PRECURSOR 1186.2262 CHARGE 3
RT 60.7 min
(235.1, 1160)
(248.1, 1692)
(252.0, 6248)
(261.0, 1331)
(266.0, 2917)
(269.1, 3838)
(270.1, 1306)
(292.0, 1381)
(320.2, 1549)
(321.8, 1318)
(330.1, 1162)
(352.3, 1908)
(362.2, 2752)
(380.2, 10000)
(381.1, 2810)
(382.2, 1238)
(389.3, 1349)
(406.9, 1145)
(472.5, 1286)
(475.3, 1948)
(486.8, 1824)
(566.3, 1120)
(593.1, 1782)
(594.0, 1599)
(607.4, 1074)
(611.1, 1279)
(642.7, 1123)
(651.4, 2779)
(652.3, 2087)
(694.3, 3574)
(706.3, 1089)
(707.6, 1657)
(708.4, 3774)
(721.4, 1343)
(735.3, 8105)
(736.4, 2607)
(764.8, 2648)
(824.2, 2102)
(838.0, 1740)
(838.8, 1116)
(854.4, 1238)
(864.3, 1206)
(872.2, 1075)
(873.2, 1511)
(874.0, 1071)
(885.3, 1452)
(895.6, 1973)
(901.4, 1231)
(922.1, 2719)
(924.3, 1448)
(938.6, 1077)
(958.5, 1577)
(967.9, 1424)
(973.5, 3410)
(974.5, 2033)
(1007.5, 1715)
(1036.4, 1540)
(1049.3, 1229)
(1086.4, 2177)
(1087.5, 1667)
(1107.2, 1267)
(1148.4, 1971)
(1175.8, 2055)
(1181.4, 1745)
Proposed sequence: GGHQPEDNHITDLLFDGSMFMQITHPYINTK - high
Mods: none
Chemical formula: C157H234N42O49S2
Calculated mass: 3555.6551 Da
Explained intensity: 38%
Source protein: Hydroxymethylpyrimidine/phosphomethylpyrimidine kinase (thiD, O31620)
Position in protein: 176-206
Species: Bacillus subtilis
Measured neutral mass: 3555.657 Da
Annotated peaks:
y2: 248.1
b3: 252.0
y3: 362.2
b4: 380.2
b4 13C: 381.1
y4: 475.3
b9++: 486.8
b12++: 651.4
y6: 735.3
y6 13C: 736.4
b15++: 838.0
y7-H2O: 854.4
b18-H2O++: 958.5
y8: 973.5
y8 13C: 974.5

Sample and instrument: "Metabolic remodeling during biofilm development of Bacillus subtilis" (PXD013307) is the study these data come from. The origin of the sample is Bacillus subtilis subsp. subtilis NCIB 3610 = ATCC 6051 = DSM 10. Conditions of this sample: strain: NCIB 3610; material: pellicle biofilm cells; time: 32 h. Enzymatic digestion was performed using trypsin. The peptide ions were fragmented by HCD. Fragments were measured at unit resolution, so match them within 0.5 m/z.